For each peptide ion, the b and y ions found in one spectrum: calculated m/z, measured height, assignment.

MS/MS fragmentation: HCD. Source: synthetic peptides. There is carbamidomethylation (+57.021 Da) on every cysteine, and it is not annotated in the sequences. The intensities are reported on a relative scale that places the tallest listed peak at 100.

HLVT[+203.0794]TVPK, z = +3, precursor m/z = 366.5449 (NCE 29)
147.113: 26 <y1>
244.166: 100 <y2>
251.150: 40 <b2>
350.219: 16 <b3>

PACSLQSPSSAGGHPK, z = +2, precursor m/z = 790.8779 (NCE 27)
169.097: 7 <b2>
244.166: 44 <y2>
329.128: 29 <b3>
416.160: 18 <b4>
495.267: 8 <y5>
529.244: 22 <b5>
657.302: 31 <b6>
669.299: 17 <b14++>
706.833: 40 <y14++>
742.352: 16 <y15++>
744.334: 25 <b7>
837.421: 92 <y9>
924.453: 100 <y10>
1052.512: 56 <y11>
1165.596: 21 <y12>
1252.628: 31 <y13>
1337.590: 28 <b14>
1412.659: 7 <y14>

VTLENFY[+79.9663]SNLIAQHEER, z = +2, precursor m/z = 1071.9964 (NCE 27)
175.119: 13 <y1>
304.162: 11 <y2>
433.204: 17 <y3>
443.250: 7 <b4>
557.293: 8 <b5>
570.263: 42 <y4>
698.322: 32 <y5>
704.361: 7 <b6>
769.359: 100 <y6>
793.854: 8 <y12++>
850.875: 44 <y13++>
882.443: 41 <y7>
915.396: 27 <y14++>
947.391: 10 <b7>
971.938: 44 <y15++>
995.527: 13 <y8>
1022.462: 29 <y16++>
1034.423: 6 <b8>
1109.570: 16 <y9>
1196.602: 31 <y10>
1261.550: 28 <b10>
1374.634: 22 <b11>
1439.631: 30 <y11>
1586.700: 11 <y12>

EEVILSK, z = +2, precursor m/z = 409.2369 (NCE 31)
147.113: 38 <y1>
230.660: 2 <y4++>
234.145: 94 <y2>
259.092: 10 <b2>
280.194: 2 <y5++>
347.229: 100 <y3>
358.161: 3 <b3>
460.313: 57 <y4>
559.381: 36 <y5>
688.424: 5 <y6>

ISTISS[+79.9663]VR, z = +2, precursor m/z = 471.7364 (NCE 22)
175.119: 16 <y1>
201.123: 59 <b2>
274.187: 11 <y2>
302.171: 10 <b3>
321.155: 2 <y5++>
371.678: 19 <y6++>
415.255: 4 <b4>
441.186: 8 <y3>
528.218: 51 <y4>
641.302: 34 <y5>
742.349: 100 <y6>
829.382: 87 <y7>

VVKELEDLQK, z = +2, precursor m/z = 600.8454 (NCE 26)
147.113: 7 <y1>
199.144: 12 <b2>
275.171: 3 <y2>
327.239: 3 <b3>
388.255: 9 <y3>
456.282: 8 <b4>
501.777: 100 <y8++>
503.282: 6 <y4>
551.311: 19 <y9++>
569.366: 3 <b5>
632.325: 9 <y5>
698.408: 4 <b6>
745.409: 17 <y6>
813.435: 6 <b7>
874.452: 35 <y7>
926.519: 3 <b8>
1002.547: 36 <y8>
1054.578: 4 <b9>

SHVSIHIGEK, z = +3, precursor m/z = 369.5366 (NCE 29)
147.113: 41 <y1>
167.092: 13 <y3++>
225.098: 100 <b2>
276.155: 7 <y2>
292.164: 30 <y5++>
324.167: 30 <b3>
331.174: 29 <b6++>
333.177: 57 <y3>
348.706: 3 <y6++>
392.222: 14 <y7++>
411.199: 22 <b4>
416.227: 7 <b8++>
441.756: 10 <y8++>
446.261: 51 <y4>
480.749: 3 <b9++>
524.283: 10 <b5>
583.320: 28 <y5>
661.342: 11 <b6>
696.404: 11 <y6>
783.436: 25 <y7>

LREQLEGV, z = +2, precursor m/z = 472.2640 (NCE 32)
118.086: 46 <y1>
175.108: 72 <y2>
264.150: 5 <b4++>
270.192: 7 <b2>
304.150: 2 <y3>
320.692: 1 <b5++>
399.235: 10 <b3>
527.294: 59 <b4>
640.378: 54 <b5>
769.420: 100 <b6>
826.442: 44 <b7>
830.437: 2 <y7>

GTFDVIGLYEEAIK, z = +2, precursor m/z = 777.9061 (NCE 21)
147.113: 9 <y1>
159.076: 3 <b2>
260.197: 3 <y2>
306.145: 1 <b3>
331.234: 4 <y3>
421.172: 16 <b4>
460.277: 5 <y4>
520.240: 48 <b5>
589.319: 10 <y5>
633.324: 28 <b6>
690.346: 6 <b7>
698.872: 7 <y12++>
752.383: 28 <y6>
803.430: 10 <b8>
865.467: 14 <y7>
922.488: 100 <y8>
966.493: 2 <b9>
1035.572: 65 <y9>
1095.536: 1 <b10>
1134.641: 9 <y10>
1224.578: 1 <b11>
1249.667: 8 <y11>
1295.615: 2 <b12>
1396.736: 1 <y12>
1408.699: 3 <b13>

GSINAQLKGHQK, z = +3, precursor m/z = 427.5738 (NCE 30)
145.061: 12 <b2>
147.113: 7 <y1>
258.145: 9 <b3>
275.171: 8 <y2>
299.177: 4 <y5++>
355.719: 2 <y6++>
412.230: 4 <y3>
419.748: 4 <y7++>
455.267: 28 <y8++>
469.252: 15 <y4>
503.775: 26 <b10++>
512.288: 100 <y9++>
568.830: 31 <y10++>
597.347: 14 <y5>
612.346: 3 <y11++>
710.431: 17 <y6>
838.489: 7 <y7>
909.526: 6 <y8>
1023.569: 2 <y9>

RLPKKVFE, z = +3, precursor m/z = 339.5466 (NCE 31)
148.060: 72 <y1>
248.174: 4 <b4++>
270.192: 100 <b2>
295.129: 21 <y2>
312.221: 36 <b5++>
361.755: 40 <b6++>
367.245: 6 <b3>
374.224: 4 <y6++>
435.290: 21 <b7++>
495.340: 42 <b4>
522.292: 12 <y4>
623.435: 17 <b5>
650.387: 7 <y5>
722.504: 4 <b6>

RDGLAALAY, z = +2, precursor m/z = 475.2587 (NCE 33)
182.081: 76 <y1>
253.118: 27 <y2>
272.135: 1 <b2>
292.661: 4 <b6++>
349.203: 2 <b7++>
442.241: 3 <b4>
513.278: 20 <b5>
584.315: 100 <b6>
697.399: 83 <b7>
768.436: 47 <b8>